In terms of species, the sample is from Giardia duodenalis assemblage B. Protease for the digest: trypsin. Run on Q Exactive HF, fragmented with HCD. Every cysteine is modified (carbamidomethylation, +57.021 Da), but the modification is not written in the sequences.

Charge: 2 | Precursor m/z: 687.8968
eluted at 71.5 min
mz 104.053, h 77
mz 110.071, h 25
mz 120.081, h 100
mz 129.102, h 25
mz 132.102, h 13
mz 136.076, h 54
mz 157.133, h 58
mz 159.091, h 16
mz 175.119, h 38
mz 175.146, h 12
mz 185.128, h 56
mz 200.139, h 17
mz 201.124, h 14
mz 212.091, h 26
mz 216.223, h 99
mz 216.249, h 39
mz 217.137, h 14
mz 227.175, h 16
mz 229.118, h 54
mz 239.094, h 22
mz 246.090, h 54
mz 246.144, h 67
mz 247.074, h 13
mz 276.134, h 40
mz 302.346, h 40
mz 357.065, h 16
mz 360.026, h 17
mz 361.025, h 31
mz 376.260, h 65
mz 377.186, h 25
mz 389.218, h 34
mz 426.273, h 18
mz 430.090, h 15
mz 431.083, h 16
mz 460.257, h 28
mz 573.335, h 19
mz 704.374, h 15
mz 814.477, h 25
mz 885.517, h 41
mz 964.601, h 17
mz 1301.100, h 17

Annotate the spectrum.
132.102 = y1 +I, 246.144 = y2 +N, 377.186 = y3 +M, 185.128 = b2 +AI, 460.257 = b4 +FQ, 573.335 = b5 +L, 814.477 = b7 +LQ, 885.517 = b8 +A, 229.118 = y2-NH3, 157.133 = a2, 227.175 = int. LL, 246.090 = int. MN, 276.134 = int. FQ, 389.218 = int. IFQ, 426.273 = int. LLQA, 104.053 = imm M, 120.081 = imm F

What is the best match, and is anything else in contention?
AIFQLLQAIMNI
Confidence in the match: 99%

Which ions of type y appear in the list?
y1, y2 and y3.

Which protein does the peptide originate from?
Translation initiation factor eIF2B subunit beta (QR46_4063, A0A132NPP9), residues 375 to 386.

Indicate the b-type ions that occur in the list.
b2, b4, b5, b7 and b8.